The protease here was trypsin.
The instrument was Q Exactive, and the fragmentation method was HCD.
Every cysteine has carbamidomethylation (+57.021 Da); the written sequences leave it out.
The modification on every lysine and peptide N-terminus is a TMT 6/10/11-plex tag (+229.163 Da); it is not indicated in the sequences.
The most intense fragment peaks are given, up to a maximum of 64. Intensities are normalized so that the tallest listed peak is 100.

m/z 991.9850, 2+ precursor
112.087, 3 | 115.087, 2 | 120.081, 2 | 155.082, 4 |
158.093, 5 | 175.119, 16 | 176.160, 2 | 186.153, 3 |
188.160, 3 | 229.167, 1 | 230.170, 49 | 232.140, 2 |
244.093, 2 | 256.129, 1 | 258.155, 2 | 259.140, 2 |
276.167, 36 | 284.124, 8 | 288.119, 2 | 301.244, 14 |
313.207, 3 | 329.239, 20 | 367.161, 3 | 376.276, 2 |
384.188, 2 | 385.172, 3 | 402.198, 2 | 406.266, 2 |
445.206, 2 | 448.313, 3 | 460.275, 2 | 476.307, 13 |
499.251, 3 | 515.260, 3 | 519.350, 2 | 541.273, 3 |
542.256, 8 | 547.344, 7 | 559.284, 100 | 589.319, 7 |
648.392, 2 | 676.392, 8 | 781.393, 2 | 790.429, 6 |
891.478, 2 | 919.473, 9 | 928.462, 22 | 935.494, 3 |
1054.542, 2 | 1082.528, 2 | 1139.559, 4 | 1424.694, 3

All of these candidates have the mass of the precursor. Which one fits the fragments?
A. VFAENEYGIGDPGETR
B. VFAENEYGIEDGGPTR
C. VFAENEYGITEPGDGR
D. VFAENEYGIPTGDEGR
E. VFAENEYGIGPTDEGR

A. Series b and y, matched ions: 12 for A, 10 for B, 10 for C, 10 for D and 10 for E.

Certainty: near certain
Fragment annotation:
ion	m/z
imm. R-17	112.087
imm. F	120.081
int. PG	155.082
y1-17	158.093
y1	175.119
whole tag	230.170
int. EN	244.093
y2-18	258.155
y2-17	259.140
y2	276.167
int. PGE	284.124
int. GET	288.119
a1	301.244
b1	329.239
int. PGET	385.172
y4-17	445.206
a2	448.313
b2	476.307
a3	519.350
y5-18	541.273
y5-17	542.256
b3	547.344
y5	559.284
a4	648.392
b4	676.392
b5	790.429
a6	891.478
b6	919.473
a7	1054.542
b7	1082.528
b8	1139.559
b11	1424.694